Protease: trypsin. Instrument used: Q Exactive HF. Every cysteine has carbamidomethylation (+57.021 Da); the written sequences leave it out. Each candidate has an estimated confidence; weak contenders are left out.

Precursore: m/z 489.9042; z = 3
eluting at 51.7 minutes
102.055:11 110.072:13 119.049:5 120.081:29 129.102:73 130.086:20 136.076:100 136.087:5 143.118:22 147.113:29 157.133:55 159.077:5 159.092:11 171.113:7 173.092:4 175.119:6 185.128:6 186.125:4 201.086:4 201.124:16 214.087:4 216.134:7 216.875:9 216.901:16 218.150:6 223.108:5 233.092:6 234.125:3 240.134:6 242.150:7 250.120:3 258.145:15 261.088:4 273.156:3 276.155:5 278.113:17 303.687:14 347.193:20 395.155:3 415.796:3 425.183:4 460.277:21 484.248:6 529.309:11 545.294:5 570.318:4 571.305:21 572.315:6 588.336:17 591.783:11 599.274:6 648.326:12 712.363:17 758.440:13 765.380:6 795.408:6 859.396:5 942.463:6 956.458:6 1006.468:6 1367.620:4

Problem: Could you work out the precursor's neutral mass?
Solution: First m/z − 1.00728, then × 3: 1466.691 Da.

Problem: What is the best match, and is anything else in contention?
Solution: AIYNFM[Oxidation]LDEHAK, probability 98%

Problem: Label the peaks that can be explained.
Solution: 147.11 is y1; 218.15 is y2; 484.25 is y4; 599.27 is y5; 712.36 is y6; 859.40 is y7; 1006.47 is y8; 185.13 is b2; 129.10 is y1-H2O; 130.09 is y1-NH3; 201.12 is y2-NH3; 942.46 is y8-CH4SO; 157.13 is a2; 250.12 is internal YN-CO; 278.11 is internal YN; 425.18 is internal YNF; 102.06 is immonium E; 110.07 is immonium H; 120.08 is immonium F; 136.08 is immonium Y
Likely also present: SKLSEYGLQLAEK (3+), giving 216.13 is b2; 276.16 is y2; 347.19 is y3; 460.28 is y4; 545.29 is b5; 588.34 is y5; 758.44 is y7; 765.38 is b7